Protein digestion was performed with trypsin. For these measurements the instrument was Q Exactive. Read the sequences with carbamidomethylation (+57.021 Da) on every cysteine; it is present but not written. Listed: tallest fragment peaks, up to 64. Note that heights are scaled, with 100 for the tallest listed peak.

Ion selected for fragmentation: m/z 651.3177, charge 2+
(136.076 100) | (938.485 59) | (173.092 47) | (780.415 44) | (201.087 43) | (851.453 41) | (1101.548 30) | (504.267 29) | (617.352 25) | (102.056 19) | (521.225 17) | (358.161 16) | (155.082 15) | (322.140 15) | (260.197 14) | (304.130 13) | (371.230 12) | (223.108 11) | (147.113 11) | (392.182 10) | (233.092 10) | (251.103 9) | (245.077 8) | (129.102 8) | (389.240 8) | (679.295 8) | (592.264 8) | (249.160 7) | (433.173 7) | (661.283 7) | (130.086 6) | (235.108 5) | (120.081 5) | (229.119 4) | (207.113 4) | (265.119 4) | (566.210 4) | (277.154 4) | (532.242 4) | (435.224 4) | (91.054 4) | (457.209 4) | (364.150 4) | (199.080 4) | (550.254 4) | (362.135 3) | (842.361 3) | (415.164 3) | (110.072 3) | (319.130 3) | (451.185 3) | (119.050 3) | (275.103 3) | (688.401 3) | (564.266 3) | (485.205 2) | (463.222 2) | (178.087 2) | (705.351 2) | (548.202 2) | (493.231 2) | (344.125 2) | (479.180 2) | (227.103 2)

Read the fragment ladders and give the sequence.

Precursor m/z 651.3177 at 2+ works out to 1300.621 Da neutral mass.

Reading the y ions from the C-terminus, with water plus a proton (19.018) as the start:
y1 147.113: +128.095 = K
y2 260.197: +113.084 = L/I
y3 389.240: +129.043 = E
y4 504.267: +115.027 = D
y5 617.352: +113.085 = L/I
y6 780.415: +163.063 = Y
y7 851.453: +71.038 = A
y8 938.485: +87.032 = S
y9 1101.548: +163.063 = Y
MH+ - last y ion: 200.08 = perhaps A + E (order unknown)

In the b series, reading runs from the N-terminus and begins at a proton (1.007):
b2 201.087: +200.080 = perhaps A + E (order unknown)
b3 364.150: +163.063 = Y
b4 451.185: +87.035 = S

Together the steps give (200.080 Da)YSAYLDELK, with each open stretch written as its mass. Each L may be isoleucine.

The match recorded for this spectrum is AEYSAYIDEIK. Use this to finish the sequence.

The gap of 200.080 is AE, calculated 200.080.
Its calculated mass is 1300.619 Da, and the precursor gives 1300.621.

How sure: 99%
Annotation:
| m/z | ion |
|---|---|
| 136.076 | Imm-Y |
| 938.485 | y8 |
| 173.092 | a2 |
| 780.415 | y6 |
| 201.087 | b2 |
| 851.453 | y7 |
| 1101.548 | y9 |
| 504.267 | y4 |
| 617.352 | y5 |
| 102.056 | Imm-E |
| 521.225 | internal YIDE |
| 358.161 | internal IDE |
| 322.140 | internal YSA |
| 260.197 | y2 |
| 304.130 | internal YSA-H2O |
| 371.230 | y3-H2O |
| 223.108 | internal YS-CO |
| 147.113 | y1 |
| 392.182 | internal YID |
| 233.092 | internal YS-H2O |
| 251.103 | internal YS |
| 245.077 | internal DE |
| 129.102 | y1-H2O |
| 389.240 | y3 |
| 249.160 | internal YI-CO |
| 433.173 | b4-H2O |
| 130.086 | y1-NH3 |
| 235.108 | internal AY |
| 229.119 | internal ID |
| 207.113 | internal AY-CO |
| 277.154 | internal YI |
| 435.224 | internal SAYI |
| 364.150 | b3 |
| 451.185 | b4 |
| 485.205 | internal YSAY |
| 463.222 | internal AYID |